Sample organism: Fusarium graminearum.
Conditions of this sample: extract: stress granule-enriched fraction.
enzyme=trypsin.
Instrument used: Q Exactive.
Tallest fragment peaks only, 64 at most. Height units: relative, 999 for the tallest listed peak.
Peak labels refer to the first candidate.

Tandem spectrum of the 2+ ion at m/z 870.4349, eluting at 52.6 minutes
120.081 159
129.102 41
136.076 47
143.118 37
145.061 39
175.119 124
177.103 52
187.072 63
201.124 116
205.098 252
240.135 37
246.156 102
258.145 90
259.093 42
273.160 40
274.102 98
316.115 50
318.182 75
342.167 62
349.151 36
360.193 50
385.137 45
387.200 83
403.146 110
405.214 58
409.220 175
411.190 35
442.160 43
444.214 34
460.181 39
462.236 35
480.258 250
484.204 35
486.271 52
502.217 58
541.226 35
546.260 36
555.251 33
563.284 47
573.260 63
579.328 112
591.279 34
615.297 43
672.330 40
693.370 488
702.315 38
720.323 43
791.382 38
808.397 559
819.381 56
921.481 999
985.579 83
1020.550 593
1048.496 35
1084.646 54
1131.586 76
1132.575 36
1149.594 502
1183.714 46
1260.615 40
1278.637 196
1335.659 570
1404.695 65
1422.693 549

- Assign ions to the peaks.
  y8 at 921.481, y9 at 1020.550, y12 at 1335.659, y7 at 808.397, y13 at 1422.693, y10 at 1149.594, y6 at 693.370, b2 at 205.098, y4 at 480.258, y11 at 1278.637, y3 at 409.220, imm(F) at 120.081, y1 at 175.119, internal LS at 201.124, y5 at 579.328, internal SGEE at 403.146, y2 at 246.156, internal SGE at 274.102, internal GLS at 258.145, b4-H2O at 387.200, y10-H2O at 1131.586, b3 at 318.182, internal GE at 187.072, b4 at 405.214, a2 at 177.103, internal GEE at 316.115, a6 at 563.284, imm(Y) at 136.076, b7 at 720.323, internal EE at 259.093, b12 at 1260.615, internal SG at 145.061, b7-H2O at 702.315, internal GLS-H2O at 240.135, y10-NH3 at 1132.575, b5 at 462.236, b6 at 591.279

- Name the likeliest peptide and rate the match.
  #1 FGLSGEEVLDNVAYAR | 99%

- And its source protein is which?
  DNA repair protein RAD51 (FUG_LOCUS257724, A0A4U9FG59, Gibberella zeae), residues 179 to 194.